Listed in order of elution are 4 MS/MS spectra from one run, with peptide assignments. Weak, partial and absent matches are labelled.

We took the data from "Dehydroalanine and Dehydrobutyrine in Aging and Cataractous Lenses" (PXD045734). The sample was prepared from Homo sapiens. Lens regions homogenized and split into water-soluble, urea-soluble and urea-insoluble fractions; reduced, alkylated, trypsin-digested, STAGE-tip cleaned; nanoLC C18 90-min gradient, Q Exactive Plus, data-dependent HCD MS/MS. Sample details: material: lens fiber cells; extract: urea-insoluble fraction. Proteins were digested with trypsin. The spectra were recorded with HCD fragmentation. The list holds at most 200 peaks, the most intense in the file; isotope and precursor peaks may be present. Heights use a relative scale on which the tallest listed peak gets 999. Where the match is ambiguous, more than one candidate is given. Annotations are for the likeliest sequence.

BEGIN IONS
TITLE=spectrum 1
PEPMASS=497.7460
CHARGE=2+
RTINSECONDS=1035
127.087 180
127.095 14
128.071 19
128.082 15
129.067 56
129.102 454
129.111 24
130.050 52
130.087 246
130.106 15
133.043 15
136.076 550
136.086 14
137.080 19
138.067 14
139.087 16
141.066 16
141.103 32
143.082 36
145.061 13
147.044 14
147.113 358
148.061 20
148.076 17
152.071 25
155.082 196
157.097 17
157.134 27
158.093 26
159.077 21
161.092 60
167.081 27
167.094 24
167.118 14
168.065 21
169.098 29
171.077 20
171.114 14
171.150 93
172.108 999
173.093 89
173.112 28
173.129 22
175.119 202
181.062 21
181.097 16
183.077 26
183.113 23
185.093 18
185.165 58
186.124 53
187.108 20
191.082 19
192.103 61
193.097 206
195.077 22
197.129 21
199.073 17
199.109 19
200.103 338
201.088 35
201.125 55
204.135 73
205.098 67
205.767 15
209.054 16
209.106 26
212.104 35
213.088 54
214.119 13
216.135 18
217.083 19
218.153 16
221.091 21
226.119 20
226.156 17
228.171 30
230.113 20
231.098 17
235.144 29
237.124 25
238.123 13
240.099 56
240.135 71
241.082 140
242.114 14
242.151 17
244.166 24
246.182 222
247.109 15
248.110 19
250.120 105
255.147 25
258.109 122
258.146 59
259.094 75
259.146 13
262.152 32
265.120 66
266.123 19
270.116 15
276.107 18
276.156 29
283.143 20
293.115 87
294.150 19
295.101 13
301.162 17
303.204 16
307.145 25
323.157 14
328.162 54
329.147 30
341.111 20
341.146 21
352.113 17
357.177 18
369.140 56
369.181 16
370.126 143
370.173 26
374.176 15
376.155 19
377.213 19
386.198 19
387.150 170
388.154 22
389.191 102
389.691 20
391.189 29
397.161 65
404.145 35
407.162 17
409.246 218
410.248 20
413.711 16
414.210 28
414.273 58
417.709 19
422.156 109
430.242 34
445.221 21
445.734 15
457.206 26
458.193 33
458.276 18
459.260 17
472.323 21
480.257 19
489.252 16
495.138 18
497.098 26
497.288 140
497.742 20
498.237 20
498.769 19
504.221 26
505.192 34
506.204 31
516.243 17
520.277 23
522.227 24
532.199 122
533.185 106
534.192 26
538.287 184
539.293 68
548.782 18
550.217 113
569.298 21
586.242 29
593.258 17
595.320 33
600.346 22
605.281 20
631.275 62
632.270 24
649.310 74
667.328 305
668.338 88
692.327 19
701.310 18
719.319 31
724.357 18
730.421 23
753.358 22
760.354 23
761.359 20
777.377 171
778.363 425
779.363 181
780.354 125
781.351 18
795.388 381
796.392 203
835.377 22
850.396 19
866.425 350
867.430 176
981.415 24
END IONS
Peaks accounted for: 147.113 is y1 | 246.182 is y2 | 409.246 is y3 | 538.287 is y4 | 667.328 is y5 | 795.388 is y6 | 866.425 is y7 | 129.067 is b1 | 200.103 is b2 | 328.162 is b3 | 457.206 is b4 | 586.242 is b5 | 129.102 is y1-18 | 130.087 is y1-17 | 228.171 is y2-18 | 520.277 is y4-18 | 777.377 is y6-18 | 778.363 is y6-17 | 389.191 is y6-18^2+ | 172.108 is a2 | 497.742 is p^2+ | 230.113 is int(QE-28) | 231.098 is int(EE-28) | 240.099 is int(QE-18) | 241.082 is int(EE-18) | 258.109 is int(QE) | 259.094 is int(EE) | 265.120 is int(EY-28) | 293.115 is int(EY) | 329.147 is int(AQE) | 369.140 is int(QEE-18) | 387.150 is int(QEE) | 404.145 is int(EEY-18) | 422.156 is int(EEY) | 550.217 is int(QEEY) | 136.076 is Y immonium | 137.080 is Y immonium isotope | 173.112 is a2 isotope | 266.123 is int(EY-28) isotope | 388.154 is int(QEE) isotope | 389.691 is y6-18^2+ isotope | 410.248 is y3 isotope | 539.293 is y4 isotope | 779.363 is y6-17 isotope | 796.392 is y6 isotope | 867.430 is y7 isotope
ID: [Carbamidomethyl]-AAQEEYVK 85%
Bond coverage: 7 of 7

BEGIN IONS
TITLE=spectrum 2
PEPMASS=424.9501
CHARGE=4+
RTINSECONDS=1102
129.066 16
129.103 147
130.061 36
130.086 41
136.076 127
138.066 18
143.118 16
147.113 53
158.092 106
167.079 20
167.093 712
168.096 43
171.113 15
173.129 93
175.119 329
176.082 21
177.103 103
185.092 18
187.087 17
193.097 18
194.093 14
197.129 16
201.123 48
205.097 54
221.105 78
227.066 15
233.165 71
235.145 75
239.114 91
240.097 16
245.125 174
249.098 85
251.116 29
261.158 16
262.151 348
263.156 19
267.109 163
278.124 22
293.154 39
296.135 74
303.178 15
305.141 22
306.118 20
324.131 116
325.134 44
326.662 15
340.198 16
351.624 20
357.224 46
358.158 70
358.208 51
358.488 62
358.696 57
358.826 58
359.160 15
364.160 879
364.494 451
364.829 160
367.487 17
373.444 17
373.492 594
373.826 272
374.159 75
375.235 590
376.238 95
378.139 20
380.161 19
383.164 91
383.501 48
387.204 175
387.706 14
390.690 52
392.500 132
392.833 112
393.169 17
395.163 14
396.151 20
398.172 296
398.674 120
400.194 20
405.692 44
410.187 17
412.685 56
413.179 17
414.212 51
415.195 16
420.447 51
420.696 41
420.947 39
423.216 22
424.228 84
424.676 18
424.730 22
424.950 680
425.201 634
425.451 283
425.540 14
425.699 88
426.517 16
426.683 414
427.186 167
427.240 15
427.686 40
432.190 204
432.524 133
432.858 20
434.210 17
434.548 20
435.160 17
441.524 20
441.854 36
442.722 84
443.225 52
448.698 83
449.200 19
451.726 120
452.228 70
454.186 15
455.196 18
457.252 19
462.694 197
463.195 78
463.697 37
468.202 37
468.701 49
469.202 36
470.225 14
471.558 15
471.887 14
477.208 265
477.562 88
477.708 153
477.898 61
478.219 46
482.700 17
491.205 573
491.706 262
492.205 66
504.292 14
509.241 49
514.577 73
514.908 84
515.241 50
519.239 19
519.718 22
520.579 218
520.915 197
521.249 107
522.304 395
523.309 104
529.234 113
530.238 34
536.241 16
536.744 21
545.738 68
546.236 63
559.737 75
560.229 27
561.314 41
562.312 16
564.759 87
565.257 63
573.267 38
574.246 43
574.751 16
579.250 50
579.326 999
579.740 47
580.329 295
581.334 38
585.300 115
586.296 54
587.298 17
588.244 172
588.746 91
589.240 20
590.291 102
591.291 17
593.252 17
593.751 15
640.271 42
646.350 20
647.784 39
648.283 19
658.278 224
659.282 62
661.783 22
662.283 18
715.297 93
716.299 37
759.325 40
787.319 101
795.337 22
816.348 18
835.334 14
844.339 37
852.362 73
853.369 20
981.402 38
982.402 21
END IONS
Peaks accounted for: 175.119 is y1 | 262.151 is y2 | 375.235 is y3 | 522.304 is y4 | 579.326 is y5 | 358.696 is y6^2+ | 451.726 is y7^2+ | 509.241 is y8^2+ | 573.267 is y9^2+ | 434.548 is y10^3+ | 477.562 is y11^3+ | 520.579 is y12^3+ | 267.109 is b2 | 396.151 is b3 | 795.337 is b6 | 398.172 is b6^2+ | 981.402 is b7 | 491.205 is b7^2+ | 559.737 is b8^2+ | 373.492 is b8^3+ | 588.244 is b9^2+ | 392.500 is b9^3+ | 661.783 is b10^2+ | 441.524 is b10^3+ | 158.092 is y1-17 | 245.125 is y2-17 | 357.224 is y3-18 | 358.208 is y3-17 | 504.292 is y4-18 | 561.314 is y5-18 | 442.722 is y7-18^2+ | 564.759 is y9-17^2+ | 249.098 is b2-18 | 378.139 is b3-18 | 239.114 is a2 | 420.447 is p-18^4+ | 420.696 is p-17^4+ | 424.950 is p^4+ | 173.129 is int(IS-28) | 177.103 is int(GF-28) | 201.123 is int(IS) | 205.097 is int(GF) | 233.165 is int(FI-28) | 261.158 is int(FI) | 296.135 is int(E[Carbamidomethyl]H-28) | 306.118 is int(E[Carbamidomethyl]H-18) | 324.131 is int(E[Carbamidomethyl]H) | 400.194 is int(RQD) | 414.212 is int(ERQ) | 415.195 is int(EER) | 529.234 is int(ERQD) | 263.156 is y2 isotope | 325.134 is int(E[Carbamidomethyl]H) isotope | 373.826 is b8^3+ isotope | 374.159 is b8^3+ 2nd isotope | 376.238 is y3 isotope | 392.833 is b9^3+ isotope | 393.169 is b9^3+ 2nd isotope | 398.674 is b6^2+ isotope | 420.947 is p-17^4+ isotope | 425.201 is p^4+ isotope | 425.451 is p^4+ 2nd isotope | 425.699 is p^4+ 3rd isotope | 443.225 is y7-18^2+ isotope | 452.228 is y7^2+ isotope | 477.898 is y11^3+ isotope | 491.706 is b7^2+ isotope | 492.205 is b7^2+ 2nd isotope | 520.915 is y12^3+ isotope | 521.249 is y12^3+ 2nd isotope | 523.309 is y4 isotope | 530.238 is int(ERQD) isotope | 562.312 is y5-18 isotope | 565.257 is y9-17^2+ isotope | 580.329 is y5 isotope | 581.334 is y5 2nd isotope | 588.746 is b9^2+ isotope | 662.283 is b10^2+ isotope | 982.402 is b7 isotope
ID: HEERQDE[Carbamidomethyl]HGFISR 25% or HEERQDEH[Carbamidomethyl]GFISR 25% or HEERQD[Carbamidomethyl]EHGFISR 20%
Same sequence; the site is what is uncertain.

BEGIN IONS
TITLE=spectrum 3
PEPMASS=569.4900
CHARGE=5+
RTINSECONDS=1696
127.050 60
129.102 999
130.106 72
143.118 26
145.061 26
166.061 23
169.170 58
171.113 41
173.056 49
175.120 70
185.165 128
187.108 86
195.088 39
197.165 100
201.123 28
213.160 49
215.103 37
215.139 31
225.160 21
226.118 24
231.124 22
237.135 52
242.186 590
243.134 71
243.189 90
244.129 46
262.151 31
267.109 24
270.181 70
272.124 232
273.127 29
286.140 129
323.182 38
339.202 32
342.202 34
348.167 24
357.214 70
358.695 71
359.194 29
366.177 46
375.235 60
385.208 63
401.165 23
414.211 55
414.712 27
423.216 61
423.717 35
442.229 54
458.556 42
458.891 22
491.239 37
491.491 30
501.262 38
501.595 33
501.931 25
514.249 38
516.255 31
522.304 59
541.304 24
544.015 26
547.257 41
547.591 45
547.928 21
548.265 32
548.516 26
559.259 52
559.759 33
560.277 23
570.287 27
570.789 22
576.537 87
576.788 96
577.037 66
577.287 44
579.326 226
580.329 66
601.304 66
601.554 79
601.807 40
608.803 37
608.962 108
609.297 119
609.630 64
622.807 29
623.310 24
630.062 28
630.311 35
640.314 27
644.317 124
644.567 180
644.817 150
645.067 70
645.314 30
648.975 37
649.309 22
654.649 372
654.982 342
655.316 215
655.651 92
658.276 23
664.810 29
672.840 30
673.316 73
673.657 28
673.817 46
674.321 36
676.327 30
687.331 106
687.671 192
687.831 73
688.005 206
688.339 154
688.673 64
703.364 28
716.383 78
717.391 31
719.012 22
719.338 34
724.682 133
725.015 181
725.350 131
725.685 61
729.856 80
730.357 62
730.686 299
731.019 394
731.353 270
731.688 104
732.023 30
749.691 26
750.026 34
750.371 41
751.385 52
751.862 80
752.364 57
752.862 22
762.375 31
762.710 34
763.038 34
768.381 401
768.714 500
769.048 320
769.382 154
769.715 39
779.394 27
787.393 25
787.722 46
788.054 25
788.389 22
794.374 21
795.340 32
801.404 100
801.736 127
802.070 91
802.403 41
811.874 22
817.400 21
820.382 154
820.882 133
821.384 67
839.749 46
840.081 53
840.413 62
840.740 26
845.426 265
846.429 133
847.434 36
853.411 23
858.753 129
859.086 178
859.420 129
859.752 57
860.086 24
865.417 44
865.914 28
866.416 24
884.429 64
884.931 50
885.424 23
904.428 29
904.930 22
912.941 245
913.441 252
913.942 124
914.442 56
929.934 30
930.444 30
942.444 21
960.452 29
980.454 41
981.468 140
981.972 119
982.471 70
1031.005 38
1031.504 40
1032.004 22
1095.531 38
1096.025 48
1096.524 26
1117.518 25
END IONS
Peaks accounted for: 175.120 is y1 | 262.151 is y2 | 375.235 is y3 | 522.304 is y4 | 579.326 is y5 | 716.383 is y6 | 358.695 is y6^2+ | 845.426 is y7 | 423.216 is y7^2+ | 960.452 is y8 | 622.807 is y10^2+ | 687.331 is y11^2+ | 458.556 is y11^3+ | 820.382 is y13^2+ | 547.257 is y13^3+ | 884.429 is y14^2+ | 912.941 is y15^2+ | 608.962 is y15^3+ | 981.468 is y16^2+ | 654.649 is y16^3+ | 1031.005 is y17^2+ | 687.671 is y17^3+ | 1095.531 is y18^2+ | 730.686 is y18^3+ | 768.381 is y19^3+ | 801.404 is y20^3+ | 858.753 is y21^3+ | 213.160 is b2 | 270.181 is b3 | 442.229 is b4 | 414.211 is y7-18^2+ | 942.444 is y8-18 | 811.874 is y13-17^2+ | 904.428 is y15-17^2+ | 185.165 is a2 | 242.186 is a3 | 143.118 is int(LG-28) | 171.113 is int(LG) | 195.088 is int(HG) | 201.123 is int(IS) | 215.139 is int(IE-28) | 237.135 is int(VH) | 243.134 is int(IE) | 244.129 is int(D[Carbamidomethyl]V-28) | 267.109 is int(HE) | 272.124 is int(D[Carbamidomethyl]V) | 323.182 is int(HGK) | 342.202 is int(VIE) | 348.167 is int(EVH-18) | 366.177 is int(EVH) | 385.208 is int(D[Carbamidomethyl]VI) | 514.249 is int(D[Carbamidomethyl]VIE) | 243.189 is a3 isotope | 273.127 is int(D[Carbamidomethyl]V) isotope | 359.194 is y6^2+ isotope | 414.712 is y7-18^2+ isotope | 423.717 is y7^2+ isotope | 458.891 is y11^3+ isotope | 547.591 is y13^3+ isotope | 547.928 is y13^3+ 2nd isotope | 548.265 is y13^3+ 3rd isotope | 580.329 is y5 isotope | 609.297 is y15^3+ isotope | 609.630 is y15^3+ 2nd isotope | 623.310 is y10^2+ isotope | 654.982 is y16^3+ isotope | 655.316 is y16^3+ 2nd isotope | 655.651 is y16^3+ 3rd isotope | 687.831 is y11^2+ isotope | 688.005 is y17^3+ isotope | 688.339 is y17^3+ 2nd isotope | 688.673 is y17^3+ 3rd isotope | 717.391 is y6 isotope | 731.019 is y18^3+ isotope | 731.353 is y18^3+ 2nd isotope | 731.688 is y18^3+ 3rd isotope | 768.714 is y19^3+ isotope | 769.048 is y19^3+ 2nd isotope | 769.382 is y19^3+ 3rd isotope | 801.736 is y20^3+ isotope | 802.070 is y20^3+ 2nd isotope | 802.403 is y20^3+ 3rd isotope | 820.882 is y13^2+ isotope | 821.384 is y13^2+ 2nd isotope | 846.429 is y7 isotope | 847.434 is y7 2nd isotope | 859.086 is y21^3+ isotope | 859.420 is y21^3+ 2nd isotope | 859.752 is y21^3+ 3rd isotope | 884.931 is y14^2+ isotope | 904.930 is y15-17^2+ isotope | 913.441 is y15^2+ isotope | 913.942 is y15^2+ 2nd isotope | 914.442 is y15^2+ 3rd isotope | 981.972 is y16^2+ isotope | 982.471 is y16^2+ 2nd isotope | 1031.504 is y17^2+ isotope | 1032.004 is y17^2+ 2nd isotope | 1096.025 is y18^2+ isotope | 1096.524 is y18^2+ 2nd isotope
ID: VLGD[Carbamidomethyl]VIEVHGKHEERQDEHGFISR 35% or [Carbamidomethyl]-VLGDVIEVHGKHEERQDEHGFISR 20% or VLGDVIE[Carbamidomethyl]VHGKHEERQDEHGFISR 15%
Same sequence; the site is what is uncertain.

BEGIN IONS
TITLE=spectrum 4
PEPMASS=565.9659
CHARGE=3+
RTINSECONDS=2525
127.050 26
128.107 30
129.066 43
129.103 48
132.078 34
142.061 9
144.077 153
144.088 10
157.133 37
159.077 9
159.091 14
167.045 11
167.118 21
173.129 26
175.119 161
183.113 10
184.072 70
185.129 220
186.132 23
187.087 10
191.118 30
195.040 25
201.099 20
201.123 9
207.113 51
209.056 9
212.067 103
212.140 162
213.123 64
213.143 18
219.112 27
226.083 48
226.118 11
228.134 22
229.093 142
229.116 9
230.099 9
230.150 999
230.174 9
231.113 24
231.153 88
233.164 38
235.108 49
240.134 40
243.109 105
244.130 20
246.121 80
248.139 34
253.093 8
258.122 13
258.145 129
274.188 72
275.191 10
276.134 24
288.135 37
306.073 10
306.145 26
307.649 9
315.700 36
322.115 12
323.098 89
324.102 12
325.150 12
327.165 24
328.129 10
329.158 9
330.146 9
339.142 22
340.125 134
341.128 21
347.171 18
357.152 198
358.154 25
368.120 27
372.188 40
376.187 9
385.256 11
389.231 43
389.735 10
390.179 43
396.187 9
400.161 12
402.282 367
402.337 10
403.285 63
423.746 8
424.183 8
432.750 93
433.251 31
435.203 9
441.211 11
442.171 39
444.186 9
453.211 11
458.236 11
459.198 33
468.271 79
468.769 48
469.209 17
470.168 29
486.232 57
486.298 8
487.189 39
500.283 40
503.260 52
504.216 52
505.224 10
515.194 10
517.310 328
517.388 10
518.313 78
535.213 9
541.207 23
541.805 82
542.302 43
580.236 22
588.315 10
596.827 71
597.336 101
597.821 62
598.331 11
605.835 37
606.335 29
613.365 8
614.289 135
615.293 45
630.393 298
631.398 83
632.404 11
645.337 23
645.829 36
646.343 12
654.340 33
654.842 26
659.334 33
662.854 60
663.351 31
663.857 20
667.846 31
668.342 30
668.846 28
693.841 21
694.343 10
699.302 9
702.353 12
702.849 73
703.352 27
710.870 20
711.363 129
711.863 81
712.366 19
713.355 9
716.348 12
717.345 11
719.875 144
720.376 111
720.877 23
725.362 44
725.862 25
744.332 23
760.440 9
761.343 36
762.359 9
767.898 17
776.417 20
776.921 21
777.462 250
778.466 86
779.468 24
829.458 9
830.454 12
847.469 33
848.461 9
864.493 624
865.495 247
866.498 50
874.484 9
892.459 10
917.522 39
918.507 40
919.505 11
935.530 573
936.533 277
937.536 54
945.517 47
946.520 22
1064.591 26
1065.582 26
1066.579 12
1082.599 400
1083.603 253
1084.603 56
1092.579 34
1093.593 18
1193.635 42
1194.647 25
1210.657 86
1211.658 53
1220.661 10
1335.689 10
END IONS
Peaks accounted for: 175.119 is y1 | 274.188 is y2 | 402.282 is y3 | 517.310 is y4 | 630.393 is y5 | 315.700 is y5^2+ | 777.462 is y6 | 389.231 is y6^2+ | 864.493 is y7 | 432.750 is y7^2+ | 935.530 is y8 | 468.271 is y8^2+ | 1082.599 is y9 | 541.805 is y9^2+ | 1210.657 is y10 | 605.835 is y10^2+ | 662.854 is y11^2+ | 719.875 is y12^2+ | 776.417 is y13^2+ | 258.145 is b2 | 372.188 is b3 | 486.232 is b4 | 614.289 is b5 | 385.256 is y3-17 | 500.283 is y4-17 | 613.365 is y5-17 | 760.440 is y6-17 | 847.469 is y7-17 | 423.746 is y7-18^2+ | 917.522 is y8-18 | 918.507 is y8-17 | 1064.591 is y9-18 | 1193.635 is y10-17 | 596.827 is y10-18^2+ | 654.340 is y11-17^2+ | 710.870 is y12-18^2+ | 711.363 is y12-17^2+ | 767.898 is y13-17^2+ | 240.134 is b2-18 | 469.209 is b4-17 | 744.332 is b6-17 | 702.849 is b12-18^2+ | 230.150 is a2 | 458.236 is a4 | 159.077 is int(AS) | 191.118 is int(FA-28) | 201.099 is int(NN-28) | 201.123 is int(ID-28) | 207.113 is int(SF-28) | 219.112 is int(FA) | 228.134 is int(LN) | 229.093 is int(NN) | 229.116 is int(ID) | 235.108 is int(SF) | 243.109 is int(NQ) | 244.130 is int(DK) | 248.139 is int(QF-28) | 276.134 is int(QF) | 288.135 is int(FAS-18) | 306.145 is int(FAS) | 347.171 is int(QFA) | 357.152 is int(NNQ) | 376.187 is int(FID) | 390.179 is int(NQF) | 453.211 is int(FASF) | 230.099 is int(NN) isotope | 231.153 is a2 isotope | 275.191 is y2 isotope | 358.154 is int(NNQ) isotope | 389.735 is y6^2+ isotope | 403.285 is y3 isotope | 433.251 is y7^2+ isotope | 468.769 is y8^2+ isotope | 518.313 is y4 isotope | 542.302 is y9^2+ isotope | 606.335 is y10^2+ isotope | 615.293 is b5 isotope | 631.398 is y5 isotope | 632.404 is y5 2nd isotope | 654.842 is y11-17^2+ isotope | 663.351 is y11^2+ isotope | 663.857 is y11^2+ 2nd isotope | 703.352 is b12-18^2+ isotope | 711.863 is y12-17^2+ isotope | 712.366 is y12-17^2+ 2nd isotope | 720.376 is y12^2+ isotope | 720.877 is y12^2+ 2nd isotope | 776.921 is y13^2+ isotope | 778.466 is y6 isotope | 779.468 is y6 2nd isotope | 865.495 is y7 isotope | 866.498 is y7 2nd isotope | 919.505 is y8-17 isotope | 936.533 is y8 isotope | 937.536 is y8 2nd isotope | 1083.603 is y9 isotope | 1084.603 is y9 2nd isotope | 1194.647 is y10-17 isotope | 1211.658 is y10 isotope
ID: [Carbamidomethyl]-SLNNQFASFIDKVR 90%
Bond coverage: 13 of 13